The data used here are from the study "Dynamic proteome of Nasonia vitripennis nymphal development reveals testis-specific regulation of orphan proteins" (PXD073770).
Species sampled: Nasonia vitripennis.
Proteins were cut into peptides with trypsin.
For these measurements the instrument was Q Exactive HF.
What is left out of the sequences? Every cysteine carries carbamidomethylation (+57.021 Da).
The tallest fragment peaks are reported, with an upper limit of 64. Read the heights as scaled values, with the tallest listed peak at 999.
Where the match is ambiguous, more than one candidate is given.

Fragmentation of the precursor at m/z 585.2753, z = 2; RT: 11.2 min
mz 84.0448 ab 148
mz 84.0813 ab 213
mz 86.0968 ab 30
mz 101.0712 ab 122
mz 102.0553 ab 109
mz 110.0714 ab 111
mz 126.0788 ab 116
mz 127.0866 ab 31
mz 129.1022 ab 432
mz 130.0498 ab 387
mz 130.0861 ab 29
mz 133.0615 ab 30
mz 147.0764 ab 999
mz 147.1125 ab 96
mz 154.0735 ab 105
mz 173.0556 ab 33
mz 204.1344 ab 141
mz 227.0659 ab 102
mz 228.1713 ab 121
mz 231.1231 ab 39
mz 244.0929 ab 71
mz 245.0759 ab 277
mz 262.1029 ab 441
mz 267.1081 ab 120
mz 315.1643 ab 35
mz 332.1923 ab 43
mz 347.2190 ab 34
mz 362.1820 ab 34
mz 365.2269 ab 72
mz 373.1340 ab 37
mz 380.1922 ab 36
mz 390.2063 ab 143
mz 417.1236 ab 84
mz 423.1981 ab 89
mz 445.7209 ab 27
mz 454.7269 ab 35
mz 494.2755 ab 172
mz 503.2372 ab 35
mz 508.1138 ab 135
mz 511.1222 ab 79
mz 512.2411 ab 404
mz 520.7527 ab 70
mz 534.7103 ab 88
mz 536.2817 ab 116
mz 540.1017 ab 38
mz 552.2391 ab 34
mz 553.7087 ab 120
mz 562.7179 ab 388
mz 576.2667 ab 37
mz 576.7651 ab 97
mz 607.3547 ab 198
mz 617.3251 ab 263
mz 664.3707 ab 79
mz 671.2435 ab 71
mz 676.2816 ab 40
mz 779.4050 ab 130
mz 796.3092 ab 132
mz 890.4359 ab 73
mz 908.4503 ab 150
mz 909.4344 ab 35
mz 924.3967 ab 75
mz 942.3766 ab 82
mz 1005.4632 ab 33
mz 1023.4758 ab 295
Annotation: 147.0764 -> y1, 262.1029 -> y2, 676.2816 -> y6, 942.3766 -> y8, 228.1713 -> b2, 365.2269 -> b3, 494.2755 -> b4, 607.3547 -> b5, 664.3707 -> b6, 779.4050 -> b7, 390.2063 -> b7++, 908.4503 -> b8, 454.7269 -> b8++, 1023.4758 -> b9, 512.2411 -> b9++, 130.0498 -> y1-NH3, 244.0929 -> y2-H2O, 245.0759 -> y2-NH3, 373.1340 -> y3-H2O, 347.2190 -> b3-H2O, 890.4359 -> b8-H2O, 445.7209 -> b8-H2O++, 1005.4632 -> b9-H2O, 503.2372 -> b9-H2O++, 576.2667 -> prec-H2O++, 576.7651 -> prec-NH3++, 173.0556 -> GD internal, 267.1081 -> HE internal, 362.1820 -> HEL-H2O internal, 380.1922 -> HEL internal, 417.1236 -> GDED internal, 84.0448 -> Imm-E-H2O, 84.0813 -> Imm-K-NH3, 86.0968 -> Imm-L/I, 101.0712 -> Imm-Q, 102.0553 -> Imm-E, 110.0714 -> Imm-H
Sequence: VKHELGDEDQ
Chance of being right: 0.99
Modifications: none
Mass error: +0.0 ppm
Explained intensity: 65%
Cleavages seen: 8 of 9
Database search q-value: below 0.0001
Measured neutral mass: 1168.536 Da
Order not shown by the fragments: V1-K2